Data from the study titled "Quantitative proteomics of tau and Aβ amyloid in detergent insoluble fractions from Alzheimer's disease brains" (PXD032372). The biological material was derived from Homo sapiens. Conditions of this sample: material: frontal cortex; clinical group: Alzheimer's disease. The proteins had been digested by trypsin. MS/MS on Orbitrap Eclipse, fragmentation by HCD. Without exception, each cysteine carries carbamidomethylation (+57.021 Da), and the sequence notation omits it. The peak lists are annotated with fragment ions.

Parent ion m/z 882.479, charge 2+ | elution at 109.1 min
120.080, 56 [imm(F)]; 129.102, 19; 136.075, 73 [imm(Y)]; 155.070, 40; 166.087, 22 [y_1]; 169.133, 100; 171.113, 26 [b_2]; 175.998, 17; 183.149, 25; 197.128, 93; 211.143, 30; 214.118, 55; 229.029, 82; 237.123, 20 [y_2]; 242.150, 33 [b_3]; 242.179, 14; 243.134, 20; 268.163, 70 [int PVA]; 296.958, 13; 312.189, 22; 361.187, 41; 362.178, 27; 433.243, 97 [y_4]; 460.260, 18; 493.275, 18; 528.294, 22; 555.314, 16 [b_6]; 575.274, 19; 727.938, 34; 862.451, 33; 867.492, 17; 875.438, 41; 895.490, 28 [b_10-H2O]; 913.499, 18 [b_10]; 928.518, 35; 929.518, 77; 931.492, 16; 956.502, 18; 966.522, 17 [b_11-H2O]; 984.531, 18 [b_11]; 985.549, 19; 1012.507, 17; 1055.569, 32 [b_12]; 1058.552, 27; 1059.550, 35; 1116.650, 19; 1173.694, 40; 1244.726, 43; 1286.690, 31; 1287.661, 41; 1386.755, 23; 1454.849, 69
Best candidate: VAALEASGTLAALYPVAF - firm, 99%
Formula: C83H130N18O24
Cleavages seen: 9 of 17
Protein match: MMS19 nucleotide excision repair protein homolog (MMS19, Q96T76)
Location: 504-521
Species: Homo sapiens
Specificity: one end was not made by the enzyme
Order taken from the database: V1-A2, L4-A6, S7-L10, L13-Y14, P15-V16